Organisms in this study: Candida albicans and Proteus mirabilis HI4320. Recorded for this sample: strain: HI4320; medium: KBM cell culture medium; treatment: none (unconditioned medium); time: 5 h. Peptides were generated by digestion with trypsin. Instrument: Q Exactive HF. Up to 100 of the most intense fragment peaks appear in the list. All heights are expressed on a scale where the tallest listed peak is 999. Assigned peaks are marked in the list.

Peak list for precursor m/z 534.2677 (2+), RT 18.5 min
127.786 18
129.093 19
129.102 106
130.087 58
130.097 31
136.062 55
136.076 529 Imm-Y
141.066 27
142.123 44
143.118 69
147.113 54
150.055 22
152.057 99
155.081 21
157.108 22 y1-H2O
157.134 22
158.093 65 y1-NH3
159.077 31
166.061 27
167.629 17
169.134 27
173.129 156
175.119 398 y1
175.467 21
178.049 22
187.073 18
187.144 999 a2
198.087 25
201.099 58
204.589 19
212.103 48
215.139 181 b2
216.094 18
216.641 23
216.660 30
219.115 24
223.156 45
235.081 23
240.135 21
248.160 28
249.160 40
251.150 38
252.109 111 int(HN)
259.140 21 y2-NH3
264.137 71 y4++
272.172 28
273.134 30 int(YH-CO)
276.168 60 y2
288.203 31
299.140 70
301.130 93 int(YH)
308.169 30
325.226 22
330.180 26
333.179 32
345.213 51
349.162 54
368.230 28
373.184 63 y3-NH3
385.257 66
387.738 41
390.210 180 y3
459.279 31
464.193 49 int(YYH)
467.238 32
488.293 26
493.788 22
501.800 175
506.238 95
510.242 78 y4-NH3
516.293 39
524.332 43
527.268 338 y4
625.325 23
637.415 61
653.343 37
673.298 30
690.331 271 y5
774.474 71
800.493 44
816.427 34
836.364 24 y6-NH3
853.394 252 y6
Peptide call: TLYYHNTR, probability 99%
Chemical formula: C48H70N14O14; Monoisotopic mass: 1066.5196 Da; Precursor error: +1.2 ppm; Matched intensity: 59%; Bond coverage: 6 of 7; Species: Proteus mirabilis